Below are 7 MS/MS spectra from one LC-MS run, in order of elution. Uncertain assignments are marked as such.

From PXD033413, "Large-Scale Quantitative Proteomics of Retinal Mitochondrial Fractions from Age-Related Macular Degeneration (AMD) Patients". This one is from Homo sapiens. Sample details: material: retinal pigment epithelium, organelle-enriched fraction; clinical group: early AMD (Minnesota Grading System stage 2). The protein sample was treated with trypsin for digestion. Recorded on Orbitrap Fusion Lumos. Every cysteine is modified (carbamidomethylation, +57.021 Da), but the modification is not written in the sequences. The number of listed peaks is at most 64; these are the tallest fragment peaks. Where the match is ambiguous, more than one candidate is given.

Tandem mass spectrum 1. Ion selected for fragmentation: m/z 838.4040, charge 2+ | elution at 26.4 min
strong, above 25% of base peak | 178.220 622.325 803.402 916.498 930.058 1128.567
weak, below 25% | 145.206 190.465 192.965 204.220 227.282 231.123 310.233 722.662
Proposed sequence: unassigned
Precursor neutral mass: 1674.793 Da

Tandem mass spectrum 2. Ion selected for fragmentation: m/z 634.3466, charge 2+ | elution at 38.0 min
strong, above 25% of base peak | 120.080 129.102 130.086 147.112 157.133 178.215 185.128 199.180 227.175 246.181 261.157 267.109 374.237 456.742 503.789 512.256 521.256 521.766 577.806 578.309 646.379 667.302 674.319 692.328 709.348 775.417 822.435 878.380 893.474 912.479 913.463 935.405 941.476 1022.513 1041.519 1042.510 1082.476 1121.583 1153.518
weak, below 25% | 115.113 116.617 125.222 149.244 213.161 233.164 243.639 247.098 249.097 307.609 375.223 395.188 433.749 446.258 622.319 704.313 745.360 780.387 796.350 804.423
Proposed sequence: LLEHESLAEVK - very strong
PTMs: none | Calculated mass: 1266.6820 Da | Bonds covered: 10 of 10 | From protein: Secreted frizzled-related protein 5 (SFRP5, Q5T4F7) | Precursor neutral mass: 1266.679 Da | Residues the ladder does not order: none
Fragment assignments: 147.11 -> y1; 246.18 -> y2; 375.22 -> y3; 446.26 -> y4; 646.38 -> y6; 775.42 -> y7; 912.48 -> y8; 456.74 -> y8++; 1041.52 -> y9; 577.81 -> y10++; 227.18 -> b2; 622.32 -> b5; 709.35 -> b6; 822.44 -> b7; 893.47 -> b8; 1022.51 -> b9; 1121.58 -> b10; 129.10 -> y1-H2O; 130.09 -> y1-NH3; 512.26 -> y9-H2O++; 804.42 -> b7-H2O; 199.18 -> a2; 157.13 -> int(LA-CO); 185.13 -> int(LA); 249.10 -> int(EH-H2O); 267.11 -> int(EH)

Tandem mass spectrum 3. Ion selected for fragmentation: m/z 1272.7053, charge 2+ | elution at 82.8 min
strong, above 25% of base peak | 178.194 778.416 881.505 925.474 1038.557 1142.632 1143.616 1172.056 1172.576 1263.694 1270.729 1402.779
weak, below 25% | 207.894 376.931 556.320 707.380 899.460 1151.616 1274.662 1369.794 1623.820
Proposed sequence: IEGLDIHFIHVKPPQLPAGHTPK - strong
PTMs: none | Calculated mass: 2543.4013 Da | Bonds covered: 7 of 22 | From protein: Epoxide hydrolase 1 (EPHX1, P07099) | Precursor neutral mass: 2543.396 Da | Residues the ladder does not order: I1-H7, P13-L16, P17-K23
Fragment assignments: 707.38 -> y7; 1142.63 -> y11; 1270.73 -> y12; 1369.79 -> y13; 778.42 -> b7; 925.47 -> b8; 1038.56 -> b9; 1402.78 -> b12; 1263.69 -> precursor-H2O++

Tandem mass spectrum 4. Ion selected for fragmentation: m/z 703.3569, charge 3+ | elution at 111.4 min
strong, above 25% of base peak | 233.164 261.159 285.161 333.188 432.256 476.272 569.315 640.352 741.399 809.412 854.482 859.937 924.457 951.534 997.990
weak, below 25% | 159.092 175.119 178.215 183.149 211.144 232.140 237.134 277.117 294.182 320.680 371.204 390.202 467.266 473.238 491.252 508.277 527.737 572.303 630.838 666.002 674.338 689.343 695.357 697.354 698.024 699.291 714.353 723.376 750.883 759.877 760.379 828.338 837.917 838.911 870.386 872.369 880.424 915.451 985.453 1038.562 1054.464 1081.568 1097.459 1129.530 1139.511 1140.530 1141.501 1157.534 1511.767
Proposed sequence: LFETVEELSSPLTAHVTGR and a sodium ion in place of a proton (+21.982 Da), position not fixed by the fragments - strong
From protein: Retinoid isomerohydrolase (RPE65, Q16518) | Precursor neutral mass: 2107.049 Da
Fragment assignments: 175.12 -> y1; 232.14 -> y2; 333.19 -> y3; 432.26 -> y4; 569.32 -> y5; 285.16 -> y5++; 640.35 -> y6; 320.68 -> y6++; 741.40 -> y7; 371.20 -> y7++; 854.48 -> y8; 951.53 -> y9; 476.27 -> y9++; 1038.56 -> y10; 695.36 -> y13++; 759.88 -> y14++; 809.41 -> y15++; 859.94 -> y16++; 924.46 -> y17++; 997.99 -> y18++; 261.16 -> b2; 390.20 -> b3; 491.25 -> b4; 870.39 -> b7; 1157.53 -> b10; 838.91 -> b15++; 467.27 -> y9-H2O++; 915.45 -> y17-H2O++; 473.24 -> b4-H2O; 572.30 -> b5-H2O; 233.16 -> a2; 697.35 -> precursor-H2O+++; 183.15 -> int(PL-CO); 211.14 -> int(PL); 237.13 -> int(HV); 277.12 -> int(FE); 760.38 -> y14++ iso1

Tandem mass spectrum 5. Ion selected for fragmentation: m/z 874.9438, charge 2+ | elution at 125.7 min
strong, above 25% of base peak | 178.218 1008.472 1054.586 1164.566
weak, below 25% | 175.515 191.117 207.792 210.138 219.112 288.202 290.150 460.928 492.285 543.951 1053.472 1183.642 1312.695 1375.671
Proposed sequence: FAAFEEPELLAQDIR - strong
PTMs: none | Calculated mass: 1747.8781 Da | Bonds covered: 5 of 14 | From protein: Epoxide hydrolase 1 (EPHX1, P07099) | Precursor neutral mass: 1747.873 Da | Residues the ladder does not order: F1-A2, F4-E5, P7-D13, I14-R15
Fragment assignments: 288.20 -> y2; 1054.59 -> y9; 1183.64 -> y10; 219.11 -> b2; 290.15 -> b3; 191.12 -> a2

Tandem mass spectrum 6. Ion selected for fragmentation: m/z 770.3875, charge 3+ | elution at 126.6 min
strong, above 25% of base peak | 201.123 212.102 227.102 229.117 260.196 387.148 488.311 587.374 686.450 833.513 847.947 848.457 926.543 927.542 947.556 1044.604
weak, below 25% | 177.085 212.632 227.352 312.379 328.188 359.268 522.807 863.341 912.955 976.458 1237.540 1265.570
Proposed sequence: VEEQEPELTSTPNFVVEVIK, carrying a sodium ion in place of a proton (+21.982 Da) at an undetermined site - strong
From protein: Complement component 1 Q subcomponent-binding protein, mitochondrial (C1QBP, Q07021) | Precursor neutral mass: 2308.141 Da
Fragment assignments: 260.20 -> y2; 359.27 -> y3; 488.31 -> y4; 587.37 -> y5; 686.45 -> y6; 833.51 -> y7; 947.56 -> y8; 1044.60 -> y9; 522.81 -> y9++; 847.95 -> y15++; 229.12 -> b2; 863.34 -> b7; 1265.57 -> b11; 201.12 -> a2; 212.10 -> int(PN); 227.10 -> int(EP); 328.19 -> int(VVE); 387.15 -> int(EEQ)

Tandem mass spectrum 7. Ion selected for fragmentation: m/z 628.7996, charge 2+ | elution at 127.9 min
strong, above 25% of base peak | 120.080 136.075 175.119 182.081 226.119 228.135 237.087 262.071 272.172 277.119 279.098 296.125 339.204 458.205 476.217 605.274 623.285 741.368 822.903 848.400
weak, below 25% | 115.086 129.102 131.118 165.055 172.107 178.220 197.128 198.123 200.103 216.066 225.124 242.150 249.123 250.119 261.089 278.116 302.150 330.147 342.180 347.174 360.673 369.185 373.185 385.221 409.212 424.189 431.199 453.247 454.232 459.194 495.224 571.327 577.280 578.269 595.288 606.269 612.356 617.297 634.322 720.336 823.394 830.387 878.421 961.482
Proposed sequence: QAFEFPQINY - very strong
PTMs: none | Calculated mass: 1255.5873 Da | Bonds covered: 8 of 9 | From protein: Retinoid isomerohydrolase (RPE65, Q16518) | Precursor neutral mass: 1255.585 Da | Residues the ladder does not order: Q1-A2
Fragment assignments: 182.08 -> y1; 296.13 -> y2; 409.21 -> y3; 634.32 -> y5; 200.10 -> b2; 347.17 -> b3; 476.22 -> b4; 623.29 -> b5; 720.34 -> b6; 848.40 -> b7; 961.48 -> b8; 278.12 -> y2-H2O; 279.10 -> y2-NH3; 617.30 -> y5-NH3; 330.15 -> b3-NH3; 458.21 -> b4-H2O; 459.19 -> b4-NH3; 605.27 -> b5-H2O; 830.39 -> b7-H2O; 172.11 -> a2; 595.29 -> a5; 198.12 -> int(PQ-CO); 226.12 -> int(PQ); 228.14 -> int(IN); 242.15 -> int(QI); 249.12 -> int(FE-CO); 277.12 -> int(FE); 339.20 -> int(PQI); 424.19 -> int(FEF); 453.25 -> int(PQIN); 495.22 -> int(AFEF); 120.08 -> imm F; 136.08 -> imm Y